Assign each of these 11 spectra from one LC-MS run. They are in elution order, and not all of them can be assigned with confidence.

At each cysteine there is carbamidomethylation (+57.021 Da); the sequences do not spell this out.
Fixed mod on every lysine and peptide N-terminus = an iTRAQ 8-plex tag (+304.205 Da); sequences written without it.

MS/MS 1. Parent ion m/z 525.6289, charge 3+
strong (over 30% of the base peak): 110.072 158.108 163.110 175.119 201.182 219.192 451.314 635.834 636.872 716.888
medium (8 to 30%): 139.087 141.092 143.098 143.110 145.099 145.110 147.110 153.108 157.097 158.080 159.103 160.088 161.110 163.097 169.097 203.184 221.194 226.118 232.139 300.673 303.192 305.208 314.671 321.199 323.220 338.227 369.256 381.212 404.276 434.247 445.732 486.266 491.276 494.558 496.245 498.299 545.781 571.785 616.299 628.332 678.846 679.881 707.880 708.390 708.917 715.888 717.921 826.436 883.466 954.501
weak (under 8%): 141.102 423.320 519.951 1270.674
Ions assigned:
mz,ion
451.314,y1
381.212,b4++
445.732,b5++
519.951,precursor-NH3+++
Putative IDs:
  ANRDESFK: 0.90

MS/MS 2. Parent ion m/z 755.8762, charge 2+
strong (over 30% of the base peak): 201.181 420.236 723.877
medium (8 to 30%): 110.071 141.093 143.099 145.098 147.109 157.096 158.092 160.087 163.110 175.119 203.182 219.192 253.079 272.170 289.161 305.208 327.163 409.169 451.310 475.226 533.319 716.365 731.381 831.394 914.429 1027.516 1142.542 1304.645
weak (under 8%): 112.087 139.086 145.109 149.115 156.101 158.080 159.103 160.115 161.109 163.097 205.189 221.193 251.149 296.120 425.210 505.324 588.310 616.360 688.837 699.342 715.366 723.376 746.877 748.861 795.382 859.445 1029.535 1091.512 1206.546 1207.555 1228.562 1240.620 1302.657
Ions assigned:
mz,ion
723.877,precursor-CH4SO++
420.236,b1
175.119,y1
716.365,y7
289.161,y3
1027.516,y10-CH4SO
731.381,b4-CH4SO
475.226,y5
533.319,b2
831.394,y8
914.429,y9-CH4SO
158.092,y1-NH3
699.342,y7-NH3
859.445,b5-CH4SO
112.087,immonium R-NH3
588.310,y6
505.324,a2
616.360,b3-CH4SO
746.877,precursor-H2O++
1091.512,y10
795.382,b4
Putative IDs:
  DLM[Oxidation]DQIGEGGR: 0.65
  DLM[Oxidation]DQLGEGGR: 0.35
I/L variants: identical fragment masses.

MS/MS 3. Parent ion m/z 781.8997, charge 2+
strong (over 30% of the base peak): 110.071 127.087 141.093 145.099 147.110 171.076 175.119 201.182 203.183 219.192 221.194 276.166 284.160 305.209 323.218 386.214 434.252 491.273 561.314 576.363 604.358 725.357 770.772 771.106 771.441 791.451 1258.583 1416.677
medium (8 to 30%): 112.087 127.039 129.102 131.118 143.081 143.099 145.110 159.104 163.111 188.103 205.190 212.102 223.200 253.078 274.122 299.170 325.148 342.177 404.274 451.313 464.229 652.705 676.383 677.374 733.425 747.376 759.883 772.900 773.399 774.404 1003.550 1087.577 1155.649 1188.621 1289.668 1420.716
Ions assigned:
mz,ion
175.119,y1
773.399,precursor-NH3++
772.900,precursor-H2O++
464.229,y4
112.087,immonium R-NH3
Putative IDs:
  ICTTGYVTGMR: 0.60

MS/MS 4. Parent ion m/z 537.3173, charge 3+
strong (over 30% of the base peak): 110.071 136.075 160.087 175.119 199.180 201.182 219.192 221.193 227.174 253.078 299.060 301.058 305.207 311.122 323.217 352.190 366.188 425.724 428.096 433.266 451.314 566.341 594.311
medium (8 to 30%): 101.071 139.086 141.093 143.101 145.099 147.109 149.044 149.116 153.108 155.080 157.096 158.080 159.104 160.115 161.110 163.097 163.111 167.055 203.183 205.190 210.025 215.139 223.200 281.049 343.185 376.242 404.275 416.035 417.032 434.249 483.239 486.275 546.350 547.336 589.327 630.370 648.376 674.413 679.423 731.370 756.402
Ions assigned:
mz,ion
451.314,y1
433.266,b1
566.341,y2
546.350,b2
101.071,immonium Q
674.413,b3
679.423,y3
Putative IDs:
  QLQQELDK: 0.90

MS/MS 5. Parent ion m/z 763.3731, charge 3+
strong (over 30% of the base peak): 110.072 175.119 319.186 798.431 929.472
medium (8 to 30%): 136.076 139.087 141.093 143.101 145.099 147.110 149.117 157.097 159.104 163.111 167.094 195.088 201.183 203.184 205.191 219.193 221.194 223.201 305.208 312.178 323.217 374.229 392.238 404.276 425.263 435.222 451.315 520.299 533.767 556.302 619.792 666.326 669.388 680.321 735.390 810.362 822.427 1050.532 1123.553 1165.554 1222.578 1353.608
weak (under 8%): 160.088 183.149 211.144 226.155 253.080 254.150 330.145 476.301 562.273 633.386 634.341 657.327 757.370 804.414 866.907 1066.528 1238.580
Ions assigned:
mz,ion
110.072,immonium H
175.119,y1
929.472,y7
798.431,y6
1222.578,b10
669.388,y5
556.302,y4
680.321,b11++
520.299,b2
312.178,y2
392.238,b1
425.263,y3
810.362,b13++
1165.554,b9
822.427,b6
195.088,internal GH
1123.553,y9
533.767,y8++
1050.532,b8
735.390,b5
167.094,internal GH-CO
619.792,y10++
1353.608,y11
866.907,b14++
562.273,y9++
1238.580,y10
634.341,b4
757.370,precursor-H2O+++
1066.528,y8
804.414,b6-H2O
Putative IDs:
  SQGGTSLDDGHMELMLHR: 0.99

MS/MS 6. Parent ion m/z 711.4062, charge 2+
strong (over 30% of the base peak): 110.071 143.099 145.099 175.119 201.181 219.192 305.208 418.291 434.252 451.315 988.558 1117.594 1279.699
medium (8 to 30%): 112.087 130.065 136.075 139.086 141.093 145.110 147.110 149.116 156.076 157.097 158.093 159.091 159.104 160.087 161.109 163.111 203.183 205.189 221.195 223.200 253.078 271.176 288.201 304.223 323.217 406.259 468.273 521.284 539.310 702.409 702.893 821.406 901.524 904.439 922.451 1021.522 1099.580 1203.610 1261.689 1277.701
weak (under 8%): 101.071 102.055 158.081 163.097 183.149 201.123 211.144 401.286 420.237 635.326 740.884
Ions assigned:
mz,ion
175.119,y1
988.558,y9
434.252,b1
901.524,y8
271.176,y2-NH3
159.091,immonium W
521.284,b2
922.451,b6
1021.522,b7
288.201,y2
904.439,b6-H2O
158.093,y1-NH3
702.893,precursor-NH3++
821.406,b5
112.087,immonium R-NH3
406.259,a1
102.055,immonium E
635.326,b4
401.286,y3
Putative IDs:
  ESGGWTVILR: 0.99

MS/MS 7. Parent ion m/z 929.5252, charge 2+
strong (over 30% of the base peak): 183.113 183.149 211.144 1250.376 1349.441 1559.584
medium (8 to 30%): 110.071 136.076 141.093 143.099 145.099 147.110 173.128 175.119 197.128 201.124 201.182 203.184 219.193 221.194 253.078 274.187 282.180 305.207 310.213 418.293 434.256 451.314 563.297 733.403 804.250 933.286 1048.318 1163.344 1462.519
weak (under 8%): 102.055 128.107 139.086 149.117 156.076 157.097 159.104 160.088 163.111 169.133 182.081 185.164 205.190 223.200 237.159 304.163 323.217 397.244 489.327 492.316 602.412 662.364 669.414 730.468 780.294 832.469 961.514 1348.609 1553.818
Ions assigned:
mz,ion
451.314,y1
563.297,b2
434.256,b1
733.403,b4
662.364,b3
832.469,b5
961.514,b6
669.414,y3
102.055,immonium E
Putative IDs:
  EEVAVELDFAK: 0.90

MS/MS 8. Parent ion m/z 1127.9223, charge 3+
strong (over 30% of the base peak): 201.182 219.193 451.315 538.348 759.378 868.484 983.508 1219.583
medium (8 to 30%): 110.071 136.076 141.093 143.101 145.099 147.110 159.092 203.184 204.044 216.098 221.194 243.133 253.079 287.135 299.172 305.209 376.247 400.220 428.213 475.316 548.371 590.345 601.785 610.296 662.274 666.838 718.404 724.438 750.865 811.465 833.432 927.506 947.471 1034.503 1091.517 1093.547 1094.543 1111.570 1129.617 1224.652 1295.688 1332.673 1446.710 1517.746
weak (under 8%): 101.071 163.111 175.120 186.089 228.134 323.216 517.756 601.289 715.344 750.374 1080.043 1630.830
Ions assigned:
mz,ion
451.315,y1
868.484,y5
538.348,y2
1219.583,b9
475.316,b2
376.247,b1
590.345,b3
1332.673,b10
833.432,b5
299.172,internal GQI
724.438,y3
811.465,y4
947.471,b6
287.135,internal SQA
159.092,immonium W
1034.503,b7
428.213,internal NALE
400.220,internal LSQA
1517.746,b12
1091.517,b8
1446.710,b11
718.404,b4
1093.547,y7-NH3
1630.830,b13
101.071,immonium Q
Putative IDs:
  AVDQDNSGQINALELSQALQNGSWSK: 0.99

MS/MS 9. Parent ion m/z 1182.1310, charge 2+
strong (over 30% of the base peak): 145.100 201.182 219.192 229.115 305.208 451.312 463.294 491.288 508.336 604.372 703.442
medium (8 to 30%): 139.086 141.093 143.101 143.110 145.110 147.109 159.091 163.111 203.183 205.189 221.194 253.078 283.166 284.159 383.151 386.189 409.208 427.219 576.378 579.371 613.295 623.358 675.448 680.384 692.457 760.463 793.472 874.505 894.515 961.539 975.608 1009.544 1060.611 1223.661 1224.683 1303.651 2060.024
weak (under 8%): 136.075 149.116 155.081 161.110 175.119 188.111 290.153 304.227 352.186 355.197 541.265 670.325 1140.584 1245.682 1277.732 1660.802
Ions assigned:
mz,ion
491.288,b1
508.336,y2
604.372,b2
703.442,b3
463.294,a1
451.312,y1
680.384,y4
894.515,y6
576.378,a2
961.539,b6
874.505,b5
159.091,immonium W
1060.611,b7
623.358,y3
1303.651,y9
1223.661,b8
760.463,b4
793.472,y5
1009.544,y7
675.448,a3
1140.584,y8
1660.802,y13
136.075,immonium Y
Putative IDs:
  WLVGNSVYMDTLGDGK: 0.99

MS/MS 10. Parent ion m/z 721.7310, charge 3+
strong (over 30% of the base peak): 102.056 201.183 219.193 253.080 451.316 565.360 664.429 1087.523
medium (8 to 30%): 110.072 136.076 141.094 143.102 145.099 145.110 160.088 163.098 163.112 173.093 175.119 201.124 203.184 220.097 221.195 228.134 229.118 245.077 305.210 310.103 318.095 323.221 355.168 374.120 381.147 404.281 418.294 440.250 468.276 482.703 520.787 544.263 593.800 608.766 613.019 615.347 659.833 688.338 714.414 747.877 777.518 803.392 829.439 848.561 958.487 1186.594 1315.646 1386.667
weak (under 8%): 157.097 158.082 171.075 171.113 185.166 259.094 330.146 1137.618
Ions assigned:
mz,ion
1087.523,b6
565.360,y2
451.316,y1
664.429,y3
102.056,immonium E
305.210,intact tag
714.414,b3
468.276,b1
829.439,b4
958.487,b5
615.347,b2
136.076,immonium Y
1186.594,b7
1315.646,b8
777.518,y4
1386.667,b9
374.120,internal DEE
848.561,y5
Putative IDs:
  YFVDEEVEAIVNK: 0.99

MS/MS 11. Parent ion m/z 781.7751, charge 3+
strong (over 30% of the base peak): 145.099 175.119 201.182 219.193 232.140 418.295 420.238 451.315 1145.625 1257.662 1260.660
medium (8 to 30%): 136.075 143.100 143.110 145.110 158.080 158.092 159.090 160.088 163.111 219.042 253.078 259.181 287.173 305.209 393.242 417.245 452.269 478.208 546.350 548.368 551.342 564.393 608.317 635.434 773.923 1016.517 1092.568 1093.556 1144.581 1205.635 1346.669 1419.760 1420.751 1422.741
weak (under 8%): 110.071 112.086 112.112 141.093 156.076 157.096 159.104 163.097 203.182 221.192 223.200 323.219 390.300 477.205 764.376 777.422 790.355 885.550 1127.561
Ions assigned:
mz,ion
418.295,b1
451.315,y1
305.209,intact tag
417.245,y5-H2O++
1092.568,b7
564.393,y2
635.434,y3
1205.635,b8
777.422,b4
390.300,a1
Putative IDs:
  IAQCVTDLVSTSEALK: 0.90
Looks chimeric with: IQLLEEDLER, 2+, precursor 781.44. Ions: y1 175.119, b2 546.350, y6 790.355, y8 1016.517, y9 1144.581, b7 1145.625

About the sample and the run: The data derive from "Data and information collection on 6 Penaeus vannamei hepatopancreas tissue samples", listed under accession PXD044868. The sample is from Penaeus vannamei. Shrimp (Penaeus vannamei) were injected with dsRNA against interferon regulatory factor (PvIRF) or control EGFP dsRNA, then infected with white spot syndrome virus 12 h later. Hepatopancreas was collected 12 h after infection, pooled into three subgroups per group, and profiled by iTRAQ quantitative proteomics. Conditions of this sample: material: hepatopancreas; treatment: white spot syndrome virus infection; time: 12 h post infection. Protease used: trypsin. Spectrometer: Q Exactive HF.